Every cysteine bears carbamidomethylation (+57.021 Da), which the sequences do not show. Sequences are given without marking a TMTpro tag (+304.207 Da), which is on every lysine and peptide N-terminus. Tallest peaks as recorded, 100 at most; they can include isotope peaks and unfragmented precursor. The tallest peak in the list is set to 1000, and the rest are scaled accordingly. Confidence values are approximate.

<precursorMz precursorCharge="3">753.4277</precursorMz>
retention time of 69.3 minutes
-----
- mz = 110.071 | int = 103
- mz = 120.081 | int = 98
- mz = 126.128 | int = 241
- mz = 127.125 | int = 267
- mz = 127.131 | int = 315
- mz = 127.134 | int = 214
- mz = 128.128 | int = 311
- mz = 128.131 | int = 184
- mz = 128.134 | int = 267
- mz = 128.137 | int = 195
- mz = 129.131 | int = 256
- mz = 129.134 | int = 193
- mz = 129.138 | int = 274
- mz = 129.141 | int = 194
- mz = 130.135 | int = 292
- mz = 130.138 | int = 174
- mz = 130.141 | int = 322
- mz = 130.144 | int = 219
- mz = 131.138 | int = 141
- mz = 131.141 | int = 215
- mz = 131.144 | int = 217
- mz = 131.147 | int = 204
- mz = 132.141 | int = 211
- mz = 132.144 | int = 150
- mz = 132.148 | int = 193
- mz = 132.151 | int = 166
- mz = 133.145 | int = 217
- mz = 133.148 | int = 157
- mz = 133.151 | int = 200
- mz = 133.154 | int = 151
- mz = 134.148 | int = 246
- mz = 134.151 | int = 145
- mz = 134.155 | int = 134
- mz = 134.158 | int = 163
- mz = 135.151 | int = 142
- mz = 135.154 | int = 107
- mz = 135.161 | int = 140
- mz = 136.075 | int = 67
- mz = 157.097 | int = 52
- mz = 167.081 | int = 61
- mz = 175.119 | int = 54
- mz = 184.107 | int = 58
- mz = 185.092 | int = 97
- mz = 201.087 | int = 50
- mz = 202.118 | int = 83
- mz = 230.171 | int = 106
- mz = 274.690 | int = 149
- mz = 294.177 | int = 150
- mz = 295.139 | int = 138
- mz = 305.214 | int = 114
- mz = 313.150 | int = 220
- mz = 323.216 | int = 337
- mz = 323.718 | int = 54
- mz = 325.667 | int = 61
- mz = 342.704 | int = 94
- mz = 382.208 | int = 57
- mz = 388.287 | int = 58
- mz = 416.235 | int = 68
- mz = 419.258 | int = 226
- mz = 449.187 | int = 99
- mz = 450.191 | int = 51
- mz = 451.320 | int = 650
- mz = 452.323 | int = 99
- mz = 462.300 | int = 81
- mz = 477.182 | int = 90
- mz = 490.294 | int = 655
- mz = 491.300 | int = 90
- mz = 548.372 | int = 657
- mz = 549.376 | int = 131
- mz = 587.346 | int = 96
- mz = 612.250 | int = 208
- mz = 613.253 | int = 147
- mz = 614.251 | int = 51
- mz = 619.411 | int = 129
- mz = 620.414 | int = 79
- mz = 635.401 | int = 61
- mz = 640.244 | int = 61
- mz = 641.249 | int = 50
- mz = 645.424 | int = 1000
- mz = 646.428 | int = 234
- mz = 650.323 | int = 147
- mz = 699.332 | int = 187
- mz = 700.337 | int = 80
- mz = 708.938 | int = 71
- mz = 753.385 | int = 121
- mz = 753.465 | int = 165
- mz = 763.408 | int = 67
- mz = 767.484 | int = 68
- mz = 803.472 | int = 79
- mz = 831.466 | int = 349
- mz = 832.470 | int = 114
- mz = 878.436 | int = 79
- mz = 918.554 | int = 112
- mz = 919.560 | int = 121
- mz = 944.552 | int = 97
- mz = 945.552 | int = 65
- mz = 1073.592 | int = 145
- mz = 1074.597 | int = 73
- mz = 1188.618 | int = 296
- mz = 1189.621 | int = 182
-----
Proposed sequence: NAPPFLEDPSQLPPK
Confidence: 99%
Competing matches: none found
PTMs: only the fixed ones; Precursor error: +0.4 ppm; Explained intensity: 83%; Cleavages seen: 10 of 14; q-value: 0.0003
Peak annotations:
* 645.424 = y3
* 548.372 = y2
* 490.294 = b2
* 451.320 = y1
* 831.466 = b5
* 323.216 = y3(2+)
* 130.141 = tag reporter
* 127.131 = tag reporter
* 128.128 = tag reporter
* 1188.618 = b8
* 130.135 = tag reporter
* 129.138 = tag reporter
* 127.125 = tag reporter
* 128.134 = tag reporter
* 129.131 = tag reporter
* 134.148 = tag reporter
* 126.128 = tag reporter
* 646.428 = y3 13C
* 419.258 = b1
* 313.150 = internal PSQ
* 130.144 = tag reporter
* 131.144 = tag reporter
* 133.145 = tag reporter
* 131.141 = tag reporter
* 127.134 = tag reporter
* 132.141 = tag reporter
* 131.147 = tag reporter
* 133.151 = tag reporter
* 128.137 = tag reporter
* 129.141 = tag reporter
* 129.134 = tag reporter
* 132.148 = tag reporter
* 699.332 = internal PPFLED
* 128.131 = tag reporter
* 1189.621 = b8 13C
* 130.138 = tag reporter
* 132.151 = tag reporter
* 134.158 = tag reporter
* 133.148 = tag reporter
* 133.154 = tag reporter
* 132.144 = tag reporter
* 274.690 = y2(2+)
* 134.151 = tag reporter
* 1073.592 = b7
* 135.151 = tag reporter
* 131.138 = tag reporter
* 135.161 = tag reporter
* 295.139 = internal PSQ-18
* 134.155 = tag reporter
* 549.376 = y2 13C
* 305.214 = tag ion
* 832.470 = b5 13C
* 135.154 = tag reporter
* 452.323 = y1 13C
* 120.081 = imm F
* 185.092 = internal PS
* 944.552 = b6
* 587.346 = b3
* 491.300 = b2 13C
* 462.300 = a2
* 700.337 = internal PPFLED 13C
* 803.472 = a5
* 1074.597 = b7 13C
* 945.552 = b6 13C
* 167.081 = internal PS-18
* 323.718 = y3(2+) 13C
* 157.097 = internal PS-28

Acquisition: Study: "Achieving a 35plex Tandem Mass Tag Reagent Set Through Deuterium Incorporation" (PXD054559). organism=Homo sapiens. Conditions of this sample: material: cells. The peptides result from digestion with trypsin. Fragmentation technique: HCD.